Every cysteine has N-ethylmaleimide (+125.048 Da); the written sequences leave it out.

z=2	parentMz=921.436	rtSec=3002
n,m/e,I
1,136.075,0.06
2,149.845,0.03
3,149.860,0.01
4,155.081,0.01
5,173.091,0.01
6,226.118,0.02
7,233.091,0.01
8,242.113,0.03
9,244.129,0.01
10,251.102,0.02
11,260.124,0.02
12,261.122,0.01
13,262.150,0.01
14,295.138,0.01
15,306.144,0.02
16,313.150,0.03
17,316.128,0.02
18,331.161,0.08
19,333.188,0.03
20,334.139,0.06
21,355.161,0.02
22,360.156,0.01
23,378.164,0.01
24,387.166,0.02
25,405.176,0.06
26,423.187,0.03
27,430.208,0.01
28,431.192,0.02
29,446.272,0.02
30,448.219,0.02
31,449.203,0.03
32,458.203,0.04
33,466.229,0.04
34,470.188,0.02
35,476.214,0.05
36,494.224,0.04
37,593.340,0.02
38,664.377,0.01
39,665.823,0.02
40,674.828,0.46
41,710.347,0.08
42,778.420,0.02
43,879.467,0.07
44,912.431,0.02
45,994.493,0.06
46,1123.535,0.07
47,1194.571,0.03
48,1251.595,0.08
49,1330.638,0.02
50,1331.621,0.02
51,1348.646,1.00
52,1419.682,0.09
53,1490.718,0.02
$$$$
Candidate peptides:
  YSTAAPGAEDTNAFIASR | very strong, 99%
Modified residues: none | Chemical formula: C79H120N22O29 | Monoisotopic mass: 1840.8592 Da | Explained intensity: 90% | Bonds covered: 15 of 17 | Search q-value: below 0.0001 | Peptide ends: one end was not made by the enzyme | Order not shown by the fragments: Y1-S2, S17-R18
Marked peaks:
imm(Y) 136.075
PG internal 155.081
TA internal 173.091
APG internal 226.118
b2-H2O 233.091
STA-H2O internal 242.113
TAA internal 244.129
b2 251.102
STA internal 260.124
y2 262.150
STAA internal 331.161
y3 333.188
b3-H2O 334.139
PGAE internal 355.161
b4-H2O 405.176
b4 423.187
y4 446.272
a5 466.229
PGAED internal 470.188
b5-H2O 476.214
b5 494.224
y5 593.340
y6 664.377
y13-H2O^2+ 665.823
y13^2+ 674.828
y14^2+ 710.347
y7 778.420
y8 879.467
precursor-H2O^2+ 912.431
y9 994.493
y10 1123.535
y11 1194.571
y12 1251.595
y13-H2O 1330.638
y13-NH3 1331.621
y13 1348.646
y14 1419.682
y15 1490.718

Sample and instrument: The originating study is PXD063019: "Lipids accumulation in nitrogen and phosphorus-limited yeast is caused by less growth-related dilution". The study's record names Yarrowia lipolytica and Rhodotorula toruloides. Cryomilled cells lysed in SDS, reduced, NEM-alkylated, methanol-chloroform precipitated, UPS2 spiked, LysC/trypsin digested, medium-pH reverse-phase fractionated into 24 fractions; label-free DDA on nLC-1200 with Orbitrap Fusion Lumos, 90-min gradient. The sample: strain: IFO0880; material: cells; method: label-free data-dependent acquisition, Orbitrap Fusion Lumos. Peptides were generated by digestion with trypsin. MS/MS fragmentation: HCD.